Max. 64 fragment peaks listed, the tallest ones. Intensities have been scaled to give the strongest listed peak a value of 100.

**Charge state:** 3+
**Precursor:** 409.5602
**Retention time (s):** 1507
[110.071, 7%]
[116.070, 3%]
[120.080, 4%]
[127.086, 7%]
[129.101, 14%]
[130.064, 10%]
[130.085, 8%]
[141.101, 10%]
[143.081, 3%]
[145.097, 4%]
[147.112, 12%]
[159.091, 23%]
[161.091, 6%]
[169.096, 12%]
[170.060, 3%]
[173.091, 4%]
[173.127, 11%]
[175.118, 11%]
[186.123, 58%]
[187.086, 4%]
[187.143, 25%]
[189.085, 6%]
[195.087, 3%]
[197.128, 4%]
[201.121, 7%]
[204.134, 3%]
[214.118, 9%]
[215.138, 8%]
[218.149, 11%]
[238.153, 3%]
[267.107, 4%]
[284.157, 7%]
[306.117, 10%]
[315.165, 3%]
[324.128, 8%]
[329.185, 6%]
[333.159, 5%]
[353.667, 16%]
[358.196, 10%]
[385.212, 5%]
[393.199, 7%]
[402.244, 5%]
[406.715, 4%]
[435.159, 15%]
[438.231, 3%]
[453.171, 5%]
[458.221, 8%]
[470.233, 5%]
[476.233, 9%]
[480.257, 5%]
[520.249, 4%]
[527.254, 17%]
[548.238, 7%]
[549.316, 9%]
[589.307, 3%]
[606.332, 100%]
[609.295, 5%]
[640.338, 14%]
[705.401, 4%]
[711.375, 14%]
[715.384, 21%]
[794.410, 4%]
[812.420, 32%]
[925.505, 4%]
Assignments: y1+ 147.11, y2+ 204.13, y4+ 470.23, y5+ 527.25, y6+ 640.34, y7+ 711.38, y8+ 812.42, y8++ 406.72, y9+ 925.51, b2+ 201.12, y1-H2O+ 129.10, y1-NH3+ 130.09, y2-H2O+ 186.12, y3-H2O+ 315.17, y8-H2O+ 794.41, b3-H2O+ 284.16, a2+ 173.13, int GHE-H2O 306.12, int GHE 324.13, imm H 110.07
Assignment: ISTITALGHEGK
Estimated confidence: 0.99
Modifications: none; Monoisotopic mass: 1225.6667 Da; Bond coverage: 9 of 11; From protein: Remodeling and spacing factor 1 (RSF1, Q96T23); Residues whose order the peaks leave open: I1-S2, H9-E10

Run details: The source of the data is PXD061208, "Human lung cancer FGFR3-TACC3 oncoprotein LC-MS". The origin of the sample is Homo sapiens. Recorded for this sample: strain: A549; material: cell lysate immunoprecipitate; extract: anti-FLAG immunoprecipitation. Protein cleavage by trypsin. Measured on Orbitrap Exploris 480 (HCD).